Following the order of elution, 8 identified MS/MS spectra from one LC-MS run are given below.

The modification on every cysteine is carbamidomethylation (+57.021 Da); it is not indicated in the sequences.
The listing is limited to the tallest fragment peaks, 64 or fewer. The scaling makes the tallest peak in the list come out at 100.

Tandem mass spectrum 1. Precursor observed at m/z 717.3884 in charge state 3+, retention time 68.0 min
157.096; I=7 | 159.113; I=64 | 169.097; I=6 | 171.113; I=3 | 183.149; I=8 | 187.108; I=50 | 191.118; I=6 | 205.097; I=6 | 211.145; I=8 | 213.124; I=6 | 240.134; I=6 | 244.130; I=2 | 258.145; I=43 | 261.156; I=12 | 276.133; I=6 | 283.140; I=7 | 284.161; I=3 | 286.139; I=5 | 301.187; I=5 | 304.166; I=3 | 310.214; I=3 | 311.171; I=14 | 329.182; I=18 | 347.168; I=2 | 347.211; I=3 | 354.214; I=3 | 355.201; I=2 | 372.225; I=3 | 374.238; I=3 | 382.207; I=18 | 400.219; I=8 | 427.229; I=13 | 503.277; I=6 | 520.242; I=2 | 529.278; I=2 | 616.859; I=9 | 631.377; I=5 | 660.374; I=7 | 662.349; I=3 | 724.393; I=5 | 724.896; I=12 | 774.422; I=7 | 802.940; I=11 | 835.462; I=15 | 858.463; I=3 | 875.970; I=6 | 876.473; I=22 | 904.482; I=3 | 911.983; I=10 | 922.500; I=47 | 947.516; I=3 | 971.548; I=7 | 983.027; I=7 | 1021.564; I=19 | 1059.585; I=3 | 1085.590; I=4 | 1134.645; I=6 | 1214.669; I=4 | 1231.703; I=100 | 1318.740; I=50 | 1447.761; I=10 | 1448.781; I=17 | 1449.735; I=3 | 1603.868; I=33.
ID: SVAAAFGVESPIVSGFKEINK 99%
Calculated mass: 2149.1419 Da
Source protein: 60S ribosomal protein L13 (SMACR_12601, A0A8S8ZXY5)
Interpreted peaks:
GV internal	157.096
a2+	159.113
b2-H2O+	169.097
VA internal	171.113
PI-CO internal	183.149
b2+	187.108
FG internal	205.097
PI internal	211.145
b3-H2O+	240.134
y2-NH3+	244.130
b3+	258.145
y2+	261.156
AFG internal	276.133
GVE internal	286.139
a4+	301.187
FGV internal	304.166
PIV internal	310.214
b4-H2O+	311.171
b4+	329.182
AAFG internal	347.168
a5+	372.225
y3+	374.238
b5-H2O+	382.207
b5+	400.219
y4+	503.277
b6-H2O+	529.278
y5+	631.377
y13++	724.393
y7+	835.462
y16++	875.970
y8-H2O+	904.482
y8+	922.500
y9+	1021.564
y10+	1134.645
y11-NH3+	1214.669
y11+	1231.703
y12+	1318.740
y13+	1447.761
y15+	1603.868

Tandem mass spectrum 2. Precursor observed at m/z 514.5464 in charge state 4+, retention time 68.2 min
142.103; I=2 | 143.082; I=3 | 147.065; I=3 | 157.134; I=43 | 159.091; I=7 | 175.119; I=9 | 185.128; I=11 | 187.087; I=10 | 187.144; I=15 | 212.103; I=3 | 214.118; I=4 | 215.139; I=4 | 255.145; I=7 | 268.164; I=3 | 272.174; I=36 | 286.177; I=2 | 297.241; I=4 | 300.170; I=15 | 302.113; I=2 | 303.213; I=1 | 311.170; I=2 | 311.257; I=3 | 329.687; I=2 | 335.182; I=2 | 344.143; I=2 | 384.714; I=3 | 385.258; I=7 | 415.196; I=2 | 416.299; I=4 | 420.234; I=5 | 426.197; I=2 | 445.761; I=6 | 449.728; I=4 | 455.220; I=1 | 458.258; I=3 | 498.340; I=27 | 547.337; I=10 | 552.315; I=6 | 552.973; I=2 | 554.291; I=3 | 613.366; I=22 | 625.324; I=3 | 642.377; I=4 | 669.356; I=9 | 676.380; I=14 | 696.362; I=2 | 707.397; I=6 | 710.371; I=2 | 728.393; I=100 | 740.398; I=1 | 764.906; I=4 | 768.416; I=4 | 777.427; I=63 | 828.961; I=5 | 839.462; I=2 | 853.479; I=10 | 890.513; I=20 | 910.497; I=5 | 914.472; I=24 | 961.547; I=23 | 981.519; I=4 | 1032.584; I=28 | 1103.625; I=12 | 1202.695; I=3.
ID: AITIKDPNVAAAITEMIKR 99%
Calculated mass: 2054.1558 Da
Source protein: Lon protease homolog, mitochondrial (PIM1, A0A8S9A5D7)
Interpreted peaks:
AA internal	143.082
a2+	157.134
y1+	175.119
b2+	185.128
IT-CO internal	187.144
PN internal	212.103
NV internal	214.118
IT internal	215.139
b3-H2O+	268.164
b3+	286.177
y2+	303.213
PNV internal	311.170
y5-H2O++	329.687
y3+	416.299
DPNV internal	426.197
y7++	445.761
TIKD internal	458.258
y4+	547.337
y10++	552.315
y15+++	552.973
b6+	642.377
y5+	676.380
y13++	707.397
y14++	764.906
y6+	777.427
y15++	828.961
b8+	853.479
y7+	890.513
y8+	961.547
y9+	1032.584
y10+	1103.625
y11+	1202.695
Probable co-eluting peptide: LWDDLLPR (2+), giving b2+ 300.170, y3+ 385.258, b3+ 415.196, y4+ 498.340, y5+ 613.366, y6+ 728.393, y7+ 914.472

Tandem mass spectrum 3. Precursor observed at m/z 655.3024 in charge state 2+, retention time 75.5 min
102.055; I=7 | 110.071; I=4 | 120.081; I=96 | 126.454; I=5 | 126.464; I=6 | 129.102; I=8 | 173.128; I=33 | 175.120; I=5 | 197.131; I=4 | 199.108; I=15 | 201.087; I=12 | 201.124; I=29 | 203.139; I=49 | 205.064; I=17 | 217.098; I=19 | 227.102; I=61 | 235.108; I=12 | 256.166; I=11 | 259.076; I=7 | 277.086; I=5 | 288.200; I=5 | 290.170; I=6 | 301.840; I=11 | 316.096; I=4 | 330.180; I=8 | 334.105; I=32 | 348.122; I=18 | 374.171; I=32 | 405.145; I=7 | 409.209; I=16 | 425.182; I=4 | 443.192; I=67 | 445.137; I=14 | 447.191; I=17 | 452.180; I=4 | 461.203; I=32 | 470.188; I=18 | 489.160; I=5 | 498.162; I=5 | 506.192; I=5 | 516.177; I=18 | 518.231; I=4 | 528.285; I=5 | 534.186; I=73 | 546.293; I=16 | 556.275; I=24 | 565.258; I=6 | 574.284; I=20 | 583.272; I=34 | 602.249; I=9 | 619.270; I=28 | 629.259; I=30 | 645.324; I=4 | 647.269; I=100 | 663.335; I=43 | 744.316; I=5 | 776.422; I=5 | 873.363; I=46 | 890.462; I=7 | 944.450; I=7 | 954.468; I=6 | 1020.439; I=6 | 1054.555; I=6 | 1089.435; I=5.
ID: AEM(ox)GEIPEFSLA 99%
Calculated mass: 1308.5908 Da
Source protein: Uncharacterized protein (SMACR_06414, A0A8S8ZIA6)
Interpreted peaks:
E immonium	102.055
F immonium	120.081
SL-CO internal	173.128
PE-CO internal	199.108
b2+	201.087
SL internal	201.124
y2+	203.139
M(ox)G internal	205.064
FS-H2O internal	217.098
PE internal	227.102
FS internal	235.108
EM(ox)-H2O internal	259.076
EM(ox) internal	277.086
y3+	290.170
EM(ox)G-H2O internal	316.096
EM(ox)G internal	334.105
b3+	348.122
PEF internal	374.171
b4+	405.145
M(ox)GEI internal	447.191
PEFS internal	461.203
b5-CH4SO+	470.188
a5+	506.192
b5-H2O+	516.177
b5+	534.186
PEFSL internal	574.284
b6-CH4SO+	583.272
b6-H2O+	629.259
y6-H2O+	645.324
b6+	647.269
y6+	663.335
b7+	744.316
y7+	776.422
b8+	873.363
b9+	1020.439

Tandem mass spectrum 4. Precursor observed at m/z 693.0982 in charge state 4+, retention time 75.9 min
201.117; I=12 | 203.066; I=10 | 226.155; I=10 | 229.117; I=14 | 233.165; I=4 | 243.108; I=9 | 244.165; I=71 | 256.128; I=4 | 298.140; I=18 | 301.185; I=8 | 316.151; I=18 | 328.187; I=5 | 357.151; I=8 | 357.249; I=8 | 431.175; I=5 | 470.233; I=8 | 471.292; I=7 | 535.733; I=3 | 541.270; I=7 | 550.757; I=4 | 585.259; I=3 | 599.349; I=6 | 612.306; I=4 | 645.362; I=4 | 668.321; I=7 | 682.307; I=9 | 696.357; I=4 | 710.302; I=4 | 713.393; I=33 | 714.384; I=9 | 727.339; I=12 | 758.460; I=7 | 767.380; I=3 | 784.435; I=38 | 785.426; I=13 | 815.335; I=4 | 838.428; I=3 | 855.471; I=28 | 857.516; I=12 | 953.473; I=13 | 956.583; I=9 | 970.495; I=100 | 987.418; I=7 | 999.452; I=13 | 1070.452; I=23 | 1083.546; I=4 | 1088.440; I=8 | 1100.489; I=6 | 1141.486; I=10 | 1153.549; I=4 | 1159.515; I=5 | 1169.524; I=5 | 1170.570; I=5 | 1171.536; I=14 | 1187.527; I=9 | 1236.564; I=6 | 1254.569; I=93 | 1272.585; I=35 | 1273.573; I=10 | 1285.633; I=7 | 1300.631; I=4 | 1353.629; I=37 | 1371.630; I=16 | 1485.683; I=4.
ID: LASDAEAHGFTATVLDSLDAANQNLPK 99%
Calculated mass: 2768.3617 Da
Source protein: Bifunctional cytochrome P450/NADPH--P450 reductase (SMACR_07143, A0A8S8ZDS1)
Interpreted peaks:
SD internal	203.066
y2-H2O+	226.155
LD internal	229.117
NQ internal	243.108
y2+	244.165
LDS-H2O internal	298.140
LDS internal	316.151
VLD internal	328.187
NQN internal	357.151
y3+	357.249
DSLD internal	431.175
NQNL internal	470.233
y4+	471.292
b11++	550.757
y5+	599.349
y6+	713.393
y7+	784.435
y8+	855.471
y9-NH3+	953.473
y9+	970.495
b10+	999.452
y21-NH3++	1083.546
b11+	1100.489
b12+	1171.536
b13-H2O+	1254.569
b13+	1272.585
y12+	1285.633

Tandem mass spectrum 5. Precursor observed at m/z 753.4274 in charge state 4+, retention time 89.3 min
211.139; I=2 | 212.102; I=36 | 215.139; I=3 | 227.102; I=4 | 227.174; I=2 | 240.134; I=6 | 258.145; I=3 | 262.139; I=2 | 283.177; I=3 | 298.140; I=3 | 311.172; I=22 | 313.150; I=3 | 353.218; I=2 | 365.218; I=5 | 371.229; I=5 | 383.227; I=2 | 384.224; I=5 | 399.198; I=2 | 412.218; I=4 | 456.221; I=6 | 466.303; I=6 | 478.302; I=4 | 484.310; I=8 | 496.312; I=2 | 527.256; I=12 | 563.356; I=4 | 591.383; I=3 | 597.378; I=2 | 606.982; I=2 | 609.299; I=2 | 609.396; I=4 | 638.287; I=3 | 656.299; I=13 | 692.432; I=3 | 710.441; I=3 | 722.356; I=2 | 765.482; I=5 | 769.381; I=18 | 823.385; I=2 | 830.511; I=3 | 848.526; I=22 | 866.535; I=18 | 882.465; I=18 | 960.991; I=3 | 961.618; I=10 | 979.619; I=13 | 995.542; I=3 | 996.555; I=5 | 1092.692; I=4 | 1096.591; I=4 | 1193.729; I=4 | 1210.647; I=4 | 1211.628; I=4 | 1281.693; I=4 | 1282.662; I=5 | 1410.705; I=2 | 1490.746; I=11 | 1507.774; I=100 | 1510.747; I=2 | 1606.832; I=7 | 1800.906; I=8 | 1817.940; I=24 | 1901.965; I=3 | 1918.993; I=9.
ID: EKLLPLATILTPNVPEANTLLLEAGHDK 99%
Calculated mass: 3009.6750 Da
Source protein: Uncharacterized protein (SMACR_02123, A0A8S8ZW68)
Interpreted peaks:
PN internal	212.102
TI internal	215.139
PE internal	227.102
LL internal	227.174
b2-H2O+	240.134
b2+	258.145
y2+	262.139
PEA internal	298.140
PNV internal	311.172
TPN internal	313.150
b3-H2O+	353.218
b3+	371.229
PLAT internal	383.227
y3+	399.198
TPNV internal	412.218
y4+	456.221
b4-H2O+	466.303
b4+	484.310
PLATI internal	496.312
y5+	527.256
b5-H2O+	563.356
b11++	597.378
PLATIL internal	609.396
y6-H2O+	638.287
y6+	656.299
b7+	765.482
y7+	769.381
b8-H2O+	848.526
b8+	866.535
y8+	882.465
b9-H2O+	961.618
b9+	979.619
y9+	995.542
b10+	1092.692
y10+	1096.591
b11+	1193.729
y11+	1210.647
y12+	1281.693
y13+	1410.705
y14-NH3+	1490.746
y14+	1507.774
y15+	1606.832
y17-NH3+	1800.906
y17+	1817.940
y18-NH3+	1901.965
y18+	1918.993

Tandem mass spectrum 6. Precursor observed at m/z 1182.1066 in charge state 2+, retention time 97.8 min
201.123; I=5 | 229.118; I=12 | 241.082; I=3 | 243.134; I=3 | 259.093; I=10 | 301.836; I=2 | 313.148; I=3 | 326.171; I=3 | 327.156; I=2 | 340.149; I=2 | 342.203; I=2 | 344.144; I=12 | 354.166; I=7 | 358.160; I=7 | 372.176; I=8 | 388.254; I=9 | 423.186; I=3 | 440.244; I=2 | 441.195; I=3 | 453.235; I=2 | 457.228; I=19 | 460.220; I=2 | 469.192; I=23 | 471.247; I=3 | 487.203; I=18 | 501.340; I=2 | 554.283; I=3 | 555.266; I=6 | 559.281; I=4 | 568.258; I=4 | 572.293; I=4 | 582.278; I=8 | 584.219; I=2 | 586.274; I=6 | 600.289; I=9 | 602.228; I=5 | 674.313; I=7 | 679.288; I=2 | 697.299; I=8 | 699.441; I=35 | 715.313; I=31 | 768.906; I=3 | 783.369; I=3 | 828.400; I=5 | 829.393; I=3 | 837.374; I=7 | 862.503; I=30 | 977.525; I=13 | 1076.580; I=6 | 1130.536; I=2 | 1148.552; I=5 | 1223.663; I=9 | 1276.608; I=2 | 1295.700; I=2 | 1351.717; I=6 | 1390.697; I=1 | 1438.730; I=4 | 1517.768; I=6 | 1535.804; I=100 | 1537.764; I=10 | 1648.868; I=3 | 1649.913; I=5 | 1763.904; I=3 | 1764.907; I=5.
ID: EELDLDIPSGAFVDYPTIGALK 99%
Calculated mass: 2362.1944 Da
Interpreted peaks:
LD-CO internal	201.123
LD internal	229.118
b2-H2O+	241.082
EL internal	243.134
b2+	259.093
PSGA internal	313.148
DIP internal	326.171
ELD-H2O internal	340.149
LDL internal	342.203
DLD internal	344.144
b3-H2O+	354.166
ELD internal	358.160
b3+	372.176
y4+	388.254
LDLD internal	457.228
PSGAF internal	460.220
b4-H2O+	469.192
ELDL internal	471.247
b4+	487.203
y5+	501.340
a5+	572.293
b5-H2O+	582.278
b5+	600.289
b6-H2O+	697.299
y7+	699.441
b6+	715.313
b7+	828.400
y8+	862.503
y9+	977.525
y10+	1076.580
y11+	1223.663
y13+	1351.717
y14+	1438.730
y15+	1535.804
y16+	1648.868
y17+	1763.904
y17+ iso1	1764.907

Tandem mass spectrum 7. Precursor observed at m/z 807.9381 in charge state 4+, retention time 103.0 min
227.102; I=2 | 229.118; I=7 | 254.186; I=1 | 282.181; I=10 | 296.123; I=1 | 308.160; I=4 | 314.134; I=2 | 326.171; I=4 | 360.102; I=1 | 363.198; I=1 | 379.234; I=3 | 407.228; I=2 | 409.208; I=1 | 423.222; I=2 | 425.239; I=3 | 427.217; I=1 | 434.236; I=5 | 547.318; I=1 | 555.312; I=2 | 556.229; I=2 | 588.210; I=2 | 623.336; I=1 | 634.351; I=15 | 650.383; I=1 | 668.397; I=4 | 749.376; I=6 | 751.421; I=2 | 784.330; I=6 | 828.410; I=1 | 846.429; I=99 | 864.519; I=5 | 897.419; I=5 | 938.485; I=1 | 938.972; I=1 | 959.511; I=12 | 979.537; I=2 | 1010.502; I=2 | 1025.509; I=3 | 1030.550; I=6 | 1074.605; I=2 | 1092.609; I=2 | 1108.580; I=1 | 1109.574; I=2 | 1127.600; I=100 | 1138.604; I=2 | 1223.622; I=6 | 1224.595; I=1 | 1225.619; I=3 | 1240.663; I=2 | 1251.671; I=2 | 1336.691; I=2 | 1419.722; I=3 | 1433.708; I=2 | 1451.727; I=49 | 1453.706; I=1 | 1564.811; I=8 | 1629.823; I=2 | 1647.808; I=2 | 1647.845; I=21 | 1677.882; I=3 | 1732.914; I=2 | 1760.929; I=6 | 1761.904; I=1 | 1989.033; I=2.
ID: EVPVPESIKLPVDEDLDLLPALPDSIATSR 99%
Calculated mass: 3227.7177 Da
Source protein: Involucrin repeat protein (SMACR_04816, A0A8S8ZXQ8)
Interpreted peaks:
PE internal	227.102
b2+	229.118
LPA internal	282.181
PES-H2O internal	296.123
b3-H2O+	308.160
PES internal	314.134
b3+	326.171
DED internal	360.102
y3+	363.198
PALP internal	379.234
b4-H2O+	407.228
PVPE internal	423.222
b4+	425.239
PESI internal	427.217
y4+	434.236
y5+	547.318
PESIK internal	555.312
PVPESI internal	623.336
y6+	634.351
PESIKL internal	668.397
y7+	749.376
y8-H2O+	828.410
y8+	846.429
b17++	938.485
y9+	959.511
b9+	979.537
y10+	1030.550
y11+	1127.600
b15-H2O+	1629.823
b15+	1647.845
b16+	1760.929
b18+	1989.033

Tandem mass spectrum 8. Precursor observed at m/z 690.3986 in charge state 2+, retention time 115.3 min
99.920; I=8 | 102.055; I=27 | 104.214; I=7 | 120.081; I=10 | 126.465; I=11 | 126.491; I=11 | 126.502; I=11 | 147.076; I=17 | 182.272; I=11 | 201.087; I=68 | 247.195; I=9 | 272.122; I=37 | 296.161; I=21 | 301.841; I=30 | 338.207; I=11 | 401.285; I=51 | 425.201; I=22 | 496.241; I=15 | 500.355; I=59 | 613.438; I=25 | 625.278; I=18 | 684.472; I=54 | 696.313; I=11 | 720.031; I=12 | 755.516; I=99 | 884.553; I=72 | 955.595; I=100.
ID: (pyro)-QLAEAEAALVLLR 99%
Calculated mass: 1378.7820 Da
Source protein: Nucleoporin Nup159/Nup146 N-terminal domain-containing protein (SMACR_04904, A0A8S8ZPS7)
Interpreted peaks:
E immonium	102.055
AE internal	201.087
AEA internal	272.122
b3+	296.161
y3+	401.285
b4+	425.201
b5+	496.241
y4+	500.355
y5+	613.438
b6+	625.278
y6+	684.472
b7+	696.313
y7+	755.516
y8+	884.553
y9+	955.595

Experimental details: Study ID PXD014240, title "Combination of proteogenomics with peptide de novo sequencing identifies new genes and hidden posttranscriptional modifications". The analysed material came from Sordaria macrospora. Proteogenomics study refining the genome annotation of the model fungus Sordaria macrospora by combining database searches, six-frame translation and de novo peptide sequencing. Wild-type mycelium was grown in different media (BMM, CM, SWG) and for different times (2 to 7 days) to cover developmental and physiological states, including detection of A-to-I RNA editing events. The proteins had been digested by trypsin.